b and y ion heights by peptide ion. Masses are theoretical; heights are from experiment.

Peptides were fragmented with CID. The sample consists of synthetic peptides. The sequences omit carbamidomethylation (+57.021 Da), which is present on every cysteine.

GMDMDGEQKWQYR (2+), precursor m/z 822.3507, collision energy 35
304.096   14% "b3"
338.182   14% "y2"
435.137   2% "b4"
454.741   3% "y6++"
466.241   35% "y3"
496.694   1% "b9++"
519.262   1% "y7++"
547.773   54% "y8++"
550.164   13% "b5"
605.286   12% "y9++"
607.185   3% "b6"
652.320   100% "y4"
670.806   87% "y10++"
728.320   41% "y11++"
735.295   2% "b12++"
736.228   11% "b7"
780.415   37% "y5"
793.840   8% "y12++"
864.286   11% "b8"
908.474   50% "y6"
992.381   10% "b9"
1037.516   8% "y7"
1094.538   86% "y8"
1178.460   16% "b10"
1209.565   25% "y9"
1306.519   9% "b11"
1340.605   2% "y10"
1455.632   3% "y11"
1469.582   6% "b12"

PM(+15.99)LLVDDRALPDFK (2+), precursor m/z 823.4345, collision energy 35
245.095   3% "b2"
294.181   49% "y2"
358.180   7% "b3"
409.208   4% "y3"
423.745   3% "y7++"
471.264   13% "b4"
481.259   1% "y8++"
506.261   82% "y4"
514.266   3% "b9++"
570.332   12% "b5"
570.808   12% "b10++"
588.306   4% "y10++"
619.334   12% "b11++"
619.345   12% "y5"
644.848   7% "y11++"
676.848   25% "b12++"
685.359   27% "b6"
690.382   8% "y6"
701.390   23% "y12++"
750.382   33% "b13++"
774.908   6% "y13++"
800.386   58% "b7"
846.483   39% "y7"
956.487   4% "b8"
961.510   44% "y8"
1027.524   10% "b9"
1076.537   55% "y9"
1140.608   100% "b10"
1175.605   24% "y10"
1237.661   7% "b11"
1288.690   50% "y11"
1352.688   83% "b12"
1401.774   11% "y12"
1499.756   10% "b13"

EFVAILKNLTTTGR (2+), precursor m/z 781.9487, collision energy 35
232.140   1% "y2"
277.118   8% "b2"
333.188   4% "y3"
376.187   9% "b3"
401.247   3% "b7++"
434.236   11% "y4"
445.756   5% "y8++"
447.224   19% "b4"
458.269   3% "b8++"
502.298   5% "y9++"
535.283   26% "y5"
558.840   7% "y10++"
560.308   20% "b5"
565.334   3% "b10++"
594.359   29% "y11++"
643.893   18% "y12++"
648.367   26% "y6"
666.382   6% "b12++"
673.392   14% "b6"
694.893   9% "b13++"
717.427   47% "y13++"
762.410   100% "y7"
801.487   2% "b7"
890.505   89% "y8"
915.530   5% "b8"
1003.589   98% "y9"
1028.614   7% "b9"
1116.674   28% "y10"
1129.662   5% "b10"
1187.711   23% "y11"
1230.709   4% "b11"
1286.779   3% "y12"
1331.757   1% "b12"
1388.778   4% "b13"
1433.848   6% "y13"

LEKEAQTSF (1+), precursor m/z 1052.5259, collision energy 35
354.166   1% "y3"
371.229   5% "b3"
482.225   22% "y4"
500.271   43% "b4"
553.262   14% "y5"
571.309   37% "b5"
682.304   23% "y6"
699.367   81% "b6"
800.415   79% "b7"
810.399   100% "y7"
887.447   99% "b8"
939.442   6% "y8"

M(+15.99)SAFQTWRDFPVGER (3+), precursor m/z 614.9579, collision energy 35
175.119   1% "y1"
181.095   1% "y3++"
230.629   1% "y4++"
235.075   12% "b2"
279.156   10% "y5++"
304.162   1% "y2"
306.112   6% "b3"
361.183   5% "y3"
410.203   1% "y7++"
453.180   4% "b4"
460.251   5% "y4"
488.254   11% "y8++"
512.737   5% "b8++"
557.304   53% "y5"
570.251   9% "b9++"
581.239   11% "b5"
581.294   11% "y9++"
631.817   25% "y10++"
643.785   9% "b10++"
682.286   1% "b6"
692.311   2% "b11++"
695.847   39% "y11++"
704.373   9% "y6"
741.845   2% "b12++"
769.381   100% "y12++"
770.356   25% "b13++"
804.900   75% "y13++"
819.400   5% "y7"
848.416   25% "y14++"
868.366   1% "b7"
975.501   1% "y8"
1024.467   1% "b8"
1139.494   1% "b9"
1161.580   1% "y9"
1262.628   1% "y10"
1286.562   1% "b10"

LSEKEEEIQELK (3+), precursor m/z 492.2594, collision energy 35
147.113   1% "y1"
195.123   1% "y3++"
201.123   6% "b2"
229.634   1% "b4++"
259.153   1% "y4++"
260.197   6% "y2"
294.155   1% "b5++"
315.695   4% "y5++"
330.166   1% "b3"
358.677   2% "b6++"
380.216   1% "y6++"
389.239   3% "y3"
423.198   6% "b7++"
444.737   1% "y7++"
458.261   1% "b4"
479.740   3% "b8++"
509.259   1% "y8++"
517.298   17% "y4"
573.306   6% "y9++"
587.304   1% "b5"
608.291   4% "b10++"
630.382   9% "y5"
637.827   32% "y10++"
664.833   2% "b11++"
681.343   100% "y11++"
716.346   2% "b6"
759.425   3% "y6"
845.389   11% "b7"
888.467   1% "y7"
958.473   2% "b8"
1017.510   1% "y8"
1086.531   1% "b9"
1145.605   1% "y9"
1215.574   1% "b10"

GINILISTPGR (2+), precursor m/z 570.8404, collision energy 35
171.113   1% "b2"
175.119   2% "y1"
232.140   1% "y2"
259.140   1% "y5++"
285.156   12% "b3"
315.682   1% "y6++"
329.193   73% "y3"
372.224   1% "y7++"
398.240   24% "b4"
428.766   1% "y8++"
430.241   100% "y4"
485.788   8% "y9++"
511.324   53% "b5"
517.273   88% "y5"
542.330   1% "y10++"
624.408   72% "b6"
630.357   79% "y6"
711.440   81% "b7"
743.441   47% "y7"
812.488   29% "b8"
856.525   4% "y8"
909.540   1% "b9"
966.562   1% "b10"
970.568   3% "y9"

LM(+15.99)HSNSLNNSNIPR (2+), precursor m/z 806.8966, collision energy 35
261.127   1% "b2"
272.172   26% "y2"
385.256   5% "y3"
398.186   3% "b3"
400.192   2% "b7++"
457.213   1% "b8++"
464.254   1% "y8++"
485.218   6% "b4"
499.299   5% "y4"
514.235   2% "b9++"
586.331   15% "y5"
599.261   5% "b5"
608.307   10% "y11++"
671.314   2% "b12++"
676.837   100% "y12++"
686.293   5% "b6"
700.374   14% "y6"
719.841   2% "b13++"
750.355   8% "y13++"
799.377   9% "b7"
814.417   19% "y7"
913.420   5% "b8"
927.501   11% "y8"
1014.533   17% "y9"
1027.463   7% "b9"
1114.495   2% "b10"
1128.576   23% "y10"
1215.608   23% "y11"
1228.537   5% "b11"
1341.622   36% "b12"
1352.667   10% "y12"
1438.674   1% "b13"

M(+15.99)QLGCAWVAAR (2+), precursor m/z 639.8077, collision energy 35
246.156   7% "y2"
276.101   23% "b2"
317.193   28% "y3"
337.193   1% "y6++"
389.185   43% "b3"
416.262   27% "y4"
417.208   5% "y7++"
446.207   5% "b4"
502.261   2% "y9++"
566.290   1% "y10++"
602.341   21% "y5"
606.237   6% "b5"
673.378   16% "y6"
677.275   7% "b6"
833.409   17% "y7"
863.354   9% "b7"
890.430   100% "y8"
962.422   16% "b8"
1003.514   55% "y9"
1033.459   7% "b9"
1104.496   6% "b10"
1131.573   2% "y10"

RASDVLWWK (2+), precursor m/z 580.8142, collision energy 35
215.606   1% "b4++"
228.146   1% "b2"
265.140   1% "b5++"
315.178   4% "b3"
321.682   1% "b6++"
333.192   30% "y2"
366.216   1% "y5++"
414.722   2% "b7++"
430.204   37% "b4"
467.245   1% "y7++"
507.761   2% "b8++"
519.271   17% "y3"
529.273   8% "b5"
632.355   4% "y4"
642.357   41% "b6"
731.424   32% "y5"
828.436   100% "b7"
846.451   1% "y6"
933.483   1% "y7"
1004.520   2% "y8"
1014.516   35% "b8"

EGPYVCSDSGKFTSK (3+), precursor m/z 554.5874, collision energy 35
168.100   1% "y3++"
187.071   1% "b2"
234.145   3% "y2"
284.124   1% "b3"
305.682   1% "y5++"
334.192   1% "y6++"
335.193   3% "y3"
377.708   7% "y7++"
435.222   7% "y8++"
447.187   1% "b4"
478.738   50% "y9++"
482.261   7% "y4"
546.256   3% "b5"
558.753   45% "y10++"
608.287   100% "y11++"
610.356   2% "y5"
667.377   7% "y6"
689.819   15% "y12++"
706.286   1% "b6"
738.345   10% "y13++"
754.409   9% "y7"
758.325   1% "b14++"
766.856   1% "y14++"
793.319   1% "b7"
869.436   9% "y8"
908.345   1% "b8"
956.468   3% "y9"
995.378   1% "b9"
1052.399   1% "b10"